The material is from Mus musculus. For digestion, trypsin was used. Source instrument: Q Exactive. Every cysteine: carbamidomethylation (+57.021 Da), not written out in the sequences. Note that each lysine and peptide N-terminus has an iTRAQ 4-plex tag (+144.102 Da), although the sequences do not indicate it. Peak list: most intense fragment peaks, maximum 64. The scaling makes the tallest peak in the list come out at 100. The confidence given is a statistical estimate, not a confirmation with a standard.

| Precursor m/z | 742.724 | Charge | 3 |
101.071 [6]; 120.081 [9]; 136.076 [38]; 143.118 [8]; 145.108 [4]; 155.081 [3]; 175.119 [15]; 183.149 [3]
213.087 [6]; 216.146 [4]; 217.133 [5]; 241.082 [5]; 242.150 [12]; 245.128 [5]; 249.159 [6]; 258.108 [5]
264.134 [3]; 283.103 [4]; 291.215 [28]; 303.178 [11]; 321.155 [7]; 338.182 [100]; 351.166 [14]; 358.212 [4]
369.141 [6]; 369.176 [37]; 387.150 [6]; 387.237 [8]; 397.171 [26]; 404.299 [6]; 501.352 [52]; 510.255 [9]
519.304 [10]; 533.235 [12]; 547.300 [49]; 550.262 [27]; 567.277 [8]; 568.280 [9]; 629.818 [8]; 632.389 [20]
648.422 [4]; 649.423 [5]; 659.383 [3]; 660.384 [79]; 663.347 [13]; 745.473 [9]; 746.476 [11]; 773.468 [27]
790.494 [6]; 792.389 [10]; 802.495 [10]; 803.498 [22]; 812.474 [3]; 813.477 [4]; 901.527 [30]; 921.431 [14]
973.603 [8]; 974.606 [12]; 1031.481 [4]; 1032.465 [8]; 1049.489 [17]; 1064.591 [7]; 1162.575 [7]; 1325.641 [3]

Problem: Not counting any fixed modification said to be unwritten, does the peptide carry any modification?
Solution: None to report.

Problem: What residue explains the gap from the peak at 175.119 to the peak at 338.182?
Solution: The gap equals 163.063 and corresponds to tyrosine (Y), which has a residue mass of 163.063.

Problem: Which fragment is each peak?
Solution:
immonium Q	101.071
immonium F	120.081
immonium Y	136.076
tag ion	145.108
y1	175.119
PD internal	213.087
b1	216.146
PF-CO internal	217.133
LQ internal	242.150
PF internal	245.128
QE internal	258.108
b2	303.178
y2-NH3	321.155
y2	338.182
PFL internal	358.212
QEE-H2O internal	369.141
QEE internal	387.150
a4	519.304
y4-NH3	533.235
b4	547.300
y4	550.262
a5	632.389
b5	660.384
y5	663.347
a6	745.473
b6	773.468
y6	792.389
b7	901.527
y7	921.431
y8-H2O	1031.481
y8-NH3	1032.465
y8	1049.489
b8	1064.591
y9	1162.575
y10	1325.641

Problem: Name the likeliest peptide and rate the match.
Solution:
#1 ASPFLLQYIQEEIPDYR, 0.99

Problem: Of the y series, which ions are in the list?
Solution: y1, y2, y4, y5, y6, y7, y8, y9 and y10.

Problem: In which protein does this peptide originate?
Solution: Phosphoribosyl pyrophosphate synthase-associated protein 2 (Prpsap2, Q8R574), residues 165 to 181.